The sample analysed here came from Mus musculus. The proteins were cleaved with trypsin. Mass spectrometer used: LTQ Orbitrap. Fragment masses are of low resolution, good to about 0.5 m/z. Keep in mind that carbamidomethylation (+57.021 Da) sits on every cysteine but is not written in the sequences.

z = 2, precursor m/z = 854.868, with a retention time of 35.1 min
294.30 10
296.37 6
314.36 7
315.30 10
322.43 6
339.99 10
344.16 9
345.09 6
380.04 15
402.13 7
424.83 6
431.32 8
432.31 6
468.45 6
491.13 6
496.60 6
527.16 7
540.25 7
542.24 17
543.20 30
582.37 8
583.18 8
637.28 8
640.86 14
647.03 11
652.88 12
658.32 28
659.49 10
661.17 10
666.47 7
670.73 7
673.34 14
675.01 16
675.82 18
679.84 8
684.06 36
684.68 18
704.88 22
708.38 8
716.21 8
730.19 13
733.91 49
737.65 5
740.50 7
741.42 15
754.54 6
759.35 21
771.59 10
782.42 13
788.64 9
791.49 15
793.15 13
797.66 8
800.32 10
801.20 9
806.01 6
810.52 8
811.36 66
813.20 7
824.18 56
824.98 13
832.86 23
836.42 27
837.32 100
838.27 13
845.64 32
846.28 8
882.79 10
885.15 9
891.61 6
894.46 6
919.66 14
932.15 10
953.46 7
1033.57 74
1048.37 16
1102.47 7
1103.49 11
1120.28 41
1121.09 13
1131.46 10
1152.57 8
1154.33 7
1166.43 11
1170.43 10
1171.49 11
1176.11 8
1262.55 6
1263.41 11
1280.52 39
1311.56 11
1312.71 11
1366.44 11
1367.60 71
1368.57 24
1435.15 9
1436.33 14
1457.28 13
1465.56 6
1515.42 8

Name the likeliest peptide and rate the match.
ELVSCSNCTDYQAR(+6.02) 99%

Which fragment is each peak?
314.36 = a3, 380.04 = y3, 543.20 = y4, 640.86 = y10^2, 658.32 = y5, 659.49 = y5 isotope, 684.06 = y11^2, 733.91 = y12^2, 741.42 = y6-18, 759.35 = y6, 845.64 = precursor-18^2, 1033.57 = y8, 1102.47 = y9-18, 1103.49 = y9-17, 1120.28 = y9, 1121.09 = y9 isotope, 1166.43 = b10, 1262.55 = y10-18, 1263.41 = y10-17, 1280.52 = y10, 1311.56 = b11-18, 1367.60 = y11, 1368.57 = y11 isotope

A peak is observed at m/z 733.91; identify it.
m/z 733.91 is y12^2: the last 12 residues (VSCSNCTDYQAR), charge 2+.

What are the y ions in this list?
y3, y4, y5, y6, y8, y9, y10, y11 and y12.